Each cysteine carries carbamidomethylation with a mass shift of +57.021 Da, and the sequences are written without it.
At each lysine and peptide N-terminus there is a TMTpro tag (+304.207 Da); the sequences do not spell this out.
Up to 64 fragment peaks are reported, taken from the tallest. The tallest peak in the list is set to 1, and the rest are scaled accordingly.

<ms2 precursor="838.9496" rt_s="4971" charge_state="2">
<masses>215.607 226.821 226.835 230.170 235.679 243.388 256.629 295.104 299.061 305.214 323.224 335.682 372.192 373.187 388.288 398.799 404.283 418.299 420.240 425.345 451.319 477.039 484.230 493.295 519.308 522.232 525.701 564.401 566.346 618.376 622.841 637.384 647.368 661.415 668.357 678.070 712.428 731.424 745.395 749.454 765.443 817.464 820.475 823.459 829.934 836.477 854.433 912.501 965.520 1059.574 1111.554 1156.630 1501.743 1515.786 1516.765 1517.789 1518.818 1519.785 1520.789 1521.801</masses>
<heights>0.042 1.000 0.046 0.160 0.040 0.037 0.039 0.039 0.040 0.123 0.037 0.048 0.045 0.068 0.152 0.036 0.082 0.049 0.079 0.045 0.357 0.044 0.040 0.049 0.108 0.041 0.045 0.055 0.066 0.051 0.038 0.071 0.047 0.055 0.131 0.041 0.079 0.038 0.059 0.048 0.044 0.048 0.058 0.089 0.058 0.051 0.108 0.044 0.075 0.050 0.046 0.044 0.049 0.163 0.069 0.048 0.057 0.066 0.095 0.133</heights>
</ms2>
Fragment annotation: 305.214 = cleaved tag | 420.240 = b1 | 451.319 = y1 | 493.295 = a2 | 566.346 = y2 | 637.384 = y3 | 668.357 = b3 | 823.459 = y4 | 829.934 = prec-H2O²⁺ | 854.433 = b4 | 1111.554 = b6
ID: DTFWWADK (confident, 99%)
Chemical formula: C68[13C]14H115N13[15N]4O20 | Theoretical neutral mass: 1675.8855 Da | Precursor mass error: -0.5 ppm | Explained intensity: 23% | Backbone bonds with an ion: 6 of 7 | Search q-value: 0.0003 | Measured neutral mass: 1675.885 Da
Likely interfering peptide: VDVFAEFNK, 2+, precursor 838.98. Ions: 519.308 = b2 | 618.376 = b3 | 712.428 = y3 | 765.443 = b4 | 836.477 = b5 | 965.520 = b6 | 1059.574 = y6

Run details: Digestion protease: trypsin. Spectra from Orbitrap Fusion Lumos.